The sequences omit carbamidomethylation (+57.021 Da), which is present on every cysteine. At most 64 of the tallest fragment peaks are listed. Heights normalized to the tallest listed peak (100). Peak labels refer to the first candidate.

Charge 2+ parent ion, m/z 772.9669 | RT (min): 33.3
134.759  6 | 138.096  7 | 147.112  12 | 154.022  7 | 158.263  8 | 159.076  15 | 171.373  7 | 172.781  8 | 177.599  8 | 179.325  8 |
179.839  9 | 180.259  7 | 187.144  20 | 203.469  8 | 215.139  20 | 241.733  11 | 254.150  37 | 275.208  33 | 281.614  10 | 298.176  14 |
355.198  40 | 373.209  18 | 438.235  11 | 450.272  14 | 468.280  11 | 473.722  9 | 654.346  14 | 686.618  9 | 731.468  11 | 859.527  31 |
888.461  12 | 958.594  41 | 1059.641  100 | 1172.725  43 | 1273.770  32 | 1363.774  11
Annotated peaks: 147.112 -> y1 +K | 275.208 -> y2 +K | 731.468 -> y6 | 859.527 -> y7 +Q | 958.594 -> y8 +V | 1059.641 -> y9 +T | 1172.725 -> y10 +L | 1273.770 -> y11 +T | 159.076 -> b2 +GT | 373.209 -> b4 +LT | 254.150 -> b3-H2O | 355.198 -> b4-H2O | 468.280 -> b5-H2O | 187.144 -> internal-TL-CO | 215.139 -> internal-TL
Proposed peptide: GTLTLTVQETLIKK (confidence 0.99)
Modifications: none
Precursor mass error: +0.5 ppm
Share of listed intensity explained: 70%
Bonds covered: 9 of 13
From protein: Hypothetical lipoprotein (Fjoh_0263, A5FNB9)
Location: 210-223

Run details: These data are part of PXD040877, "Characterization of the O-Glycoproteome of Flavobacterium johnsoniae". In terms of species, the sample is from Flavobacterium johnsoniae UW101. Enzyme: trypsin. Instrument used: Orbitrap Fusion Lumos.